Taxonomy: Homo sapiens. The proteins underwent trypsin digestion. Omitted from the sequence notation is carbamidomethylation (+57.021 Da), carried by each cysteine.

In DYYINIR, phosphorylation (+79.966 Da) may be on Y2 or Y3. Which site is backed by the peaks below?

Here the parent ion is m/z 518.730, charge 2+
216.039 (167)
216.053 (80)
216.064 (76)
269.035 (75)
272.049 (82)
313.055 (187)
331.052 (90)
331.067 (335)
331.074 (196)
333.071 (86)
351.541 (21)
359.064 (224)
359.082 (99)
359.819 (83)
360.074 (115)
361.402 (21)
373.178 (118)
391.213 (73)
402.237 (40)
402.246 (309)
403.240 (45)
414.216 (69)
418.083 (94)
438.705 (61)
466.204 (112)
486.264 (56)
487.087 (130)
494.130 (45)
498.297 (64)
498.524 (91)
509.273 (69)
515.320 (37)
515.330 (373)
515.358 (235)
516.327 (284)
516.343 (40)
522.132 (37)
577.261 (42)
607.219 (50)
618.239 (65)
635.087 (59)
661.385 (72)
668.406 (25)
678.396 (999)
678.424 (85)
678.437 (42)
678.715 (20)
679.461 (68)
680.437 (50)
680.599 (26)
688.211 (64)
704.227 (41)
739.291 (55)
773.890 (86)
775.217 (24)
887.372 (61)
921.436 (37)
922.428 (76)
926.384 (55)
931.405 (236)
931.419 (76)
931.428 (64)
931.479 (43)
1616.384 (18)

The modified site is Y2, giving DY(ph)YINIR. A fit to b2 at 359.064 and y5 at 678.396 is obtained with Y2 and not with Y3.

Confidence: very high, 99%
Matched peaks: 331.067 [a2], 359.064 [b2], 402.246 [y3], 494.130 [a3], 498.297 [y4-NH3], 515.330 [y4], 522.132 [b3], 678.396 [y5], 921.436 [y6]